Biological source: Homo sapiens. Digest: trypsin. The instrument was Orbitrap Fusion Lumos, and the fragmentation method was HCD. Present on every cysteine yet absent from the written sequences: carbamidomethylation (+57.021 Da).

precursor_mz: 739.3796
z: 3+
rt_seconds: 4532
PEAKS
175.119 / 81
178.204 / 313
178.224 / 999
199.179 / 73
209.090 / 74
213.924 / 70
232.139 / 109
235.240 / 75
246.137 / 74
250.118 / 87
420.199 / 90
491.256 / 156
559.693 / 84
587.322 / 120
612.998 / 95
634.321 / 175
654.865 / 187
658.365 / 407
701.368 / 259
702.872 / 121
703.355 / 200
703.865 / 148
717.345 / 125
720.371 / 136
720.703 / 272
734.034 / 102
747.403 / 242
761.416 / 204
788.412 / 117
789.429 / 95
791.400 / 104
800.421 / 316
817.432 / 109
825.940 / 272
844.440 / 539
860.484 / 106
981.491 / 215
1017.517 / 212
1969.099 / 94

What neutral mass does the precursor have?
2215.117 Da, which is the difference m/z − 1.00728 multiplied by 3.

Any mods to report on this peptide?
Yes, the following: cyclisation to pyroglutamate on the N-terminus and a diglycine remnant of ubiquitin on K4.

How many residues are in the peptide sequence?
The peptide has 18 residues.

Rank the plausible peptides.
[Gln->pyro-Glu]-QPDK[GG]ENVTLLHWAAINNR, 0.99

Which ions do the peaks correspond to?
844.440 → y7+
658.365 → y6+
825.940 → y14++
981.491 → y8+
761.416 → y13++
654.865 → y11++
491.256 → y8++
587.322 → y5+
817.432 → y14-NH3++
175.119 → y1+
209.090 → b2+

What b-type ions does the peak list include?
b2.

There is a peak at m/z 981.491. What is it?
The peak at m/z 981.491 is assigned to y8+, which represents the last 8 residues (HWAAINNR), charge 1+.